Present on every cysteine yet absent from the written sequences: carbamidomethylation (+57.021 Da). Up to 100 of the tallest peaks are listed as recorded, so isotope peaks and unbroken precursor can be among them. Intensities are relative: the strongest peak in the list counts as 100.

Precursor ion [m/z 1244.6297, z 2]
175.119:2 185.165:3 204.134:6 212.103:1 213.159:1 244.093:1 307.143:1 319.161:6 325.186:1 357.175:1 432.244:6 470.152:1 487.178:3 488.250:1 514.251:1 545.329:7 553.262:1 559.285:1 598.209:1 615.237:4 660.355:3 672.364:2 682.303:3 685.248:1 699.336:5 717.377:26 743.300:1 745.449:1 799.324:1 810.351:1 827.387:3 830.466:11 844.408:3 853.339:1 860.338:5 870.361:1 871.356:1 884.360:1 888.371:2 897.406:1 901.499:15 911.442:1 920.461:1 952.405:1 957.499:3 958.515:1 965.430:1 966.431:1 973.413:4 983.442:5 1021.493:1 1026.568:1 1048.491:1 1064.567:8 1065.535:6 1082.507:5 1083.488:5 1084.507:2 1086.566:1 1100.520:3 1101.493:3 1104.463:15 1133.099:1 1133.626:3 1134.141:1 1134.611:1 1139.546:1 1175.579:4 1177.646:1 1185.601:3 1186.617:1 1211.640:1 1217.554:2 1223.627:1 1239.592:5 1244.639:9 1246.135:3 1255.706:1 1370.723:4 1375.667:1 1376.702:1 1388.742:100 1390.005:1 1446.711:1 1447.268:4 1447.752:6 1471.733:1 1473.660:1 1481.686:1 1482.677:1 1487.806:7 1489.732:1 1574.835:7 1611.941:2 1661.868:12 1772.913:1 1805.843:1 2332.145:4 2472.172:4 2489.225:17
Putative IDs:
1. VIAGDNEQSSVPNIYAIGDILDGK (99%)
PTMs: none
Elemental formula: C108H174N28O39
Monoisotopic mass: 2487.2493 Da
Error: -1.8 ppm
Intensity explained: 64%
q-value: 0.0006
Organism: Nematostella vectensis
Identified fragments: 185.17: a2 | 204.13: y2 | 212.10: internal PN | 213.16: b2 | 244.09: internal NE | 319.16: y3 | 325.19: internal PNI | 357.18: internal IAGD | 432.24: y4 | 487.18: internal DNEQ | 488.25: internal PNIY | 545.33: y5 | 553.26: b6-NH3 | 559.29: internal PNIYA | 660.36: y6 | 682.30: b7-NH3 | 699.34: b7 | 717.38: y7 | 827.39: b8 | 830.47: y8 | 901.50: y9 | 983.44: b10-H2O | 1064.57: y10 | 1082.51: b11-H2O | 1083.49: b11-NH3 | 1100.52: b11 | 1177.65: y11 | 1244.64: p++ | 1370.72: y13-H2O | 1388.74: y13 | 1487.81: y14 | 1574.84: y15 | 1661.87: y16 | 1772.91: y17-NH3

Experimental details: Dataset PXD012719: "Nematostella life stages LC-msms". organism=Nematostella vectensis. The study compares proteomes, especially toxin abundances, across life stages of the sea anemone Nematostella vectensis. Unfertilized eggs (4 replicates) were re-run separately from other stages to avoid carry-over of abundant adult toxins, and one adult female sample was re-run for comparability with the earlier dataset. Enzyme used for proteolysis: trypsin. Acquisition was done on Q Exactive. The peak lists were processed by MaxQuant, which moves fragments of known charge to their 1+ m/z.